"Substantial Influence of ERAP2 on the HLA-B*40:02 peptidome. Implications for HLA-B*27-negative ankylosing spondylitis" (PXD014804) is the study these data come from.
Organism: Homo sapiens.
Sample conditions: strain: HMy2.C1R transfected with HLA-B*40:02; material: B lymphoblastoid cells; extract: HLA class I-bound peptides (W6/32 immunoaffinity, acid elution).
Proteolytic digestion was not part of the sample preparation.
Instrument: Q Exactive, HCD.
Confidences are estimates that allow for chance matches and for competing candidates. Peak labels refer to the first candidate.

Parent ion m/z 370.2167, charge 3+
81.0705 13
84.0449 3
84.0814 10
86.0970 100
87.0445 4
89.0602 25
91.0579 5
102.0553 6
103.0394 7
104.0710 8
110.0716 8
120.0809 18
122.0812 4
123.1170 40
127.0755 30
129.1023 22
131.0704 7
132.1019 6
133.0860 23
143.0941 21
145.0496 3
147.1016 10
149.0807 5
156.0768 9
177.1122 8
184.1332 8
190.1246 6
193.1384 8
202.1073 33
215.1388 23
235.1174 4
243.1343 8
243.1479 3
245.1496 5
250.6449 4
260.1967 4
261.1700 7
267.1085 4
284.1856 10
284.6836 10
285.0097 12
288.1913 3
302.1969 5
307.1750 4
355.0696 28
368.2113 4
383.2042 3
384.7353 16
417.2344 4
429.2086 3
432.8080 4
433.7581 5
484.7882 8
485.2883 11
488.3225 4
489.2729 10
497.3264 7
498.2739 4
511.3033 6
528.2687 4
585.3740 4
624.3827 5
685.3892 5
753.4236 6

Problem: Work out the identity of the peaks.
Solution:
| m/z | ion |
|---|---|
| 84.0449 | imm. E-H2O |
| 84.0814 | imm. K-NH3 |
| 86.0970 | imm. L/I |
| 102.0553 | imm. E |
| 110.0716 | imm. H |
| 156.0768 | y1 |
| 215.1388 | a2 |
| 243.1343 | b2 |
| 368.2113 | y6-H2O++ |
| 383.2042 | y3 |
| 433.7581 | y7++ |
| 489.2729 | y8-H2O++ |
| 511.3033 | y4 |
| 624.3827 | y5 |
| 753.4236 | y6 |

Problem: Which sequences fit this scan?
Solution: IEIEIKINH
P(correct): 99%

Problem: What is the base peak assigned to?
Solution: Ion imm. L/I is the peak at m/z 86.0970: the immonium ion of leucine or isoleucine.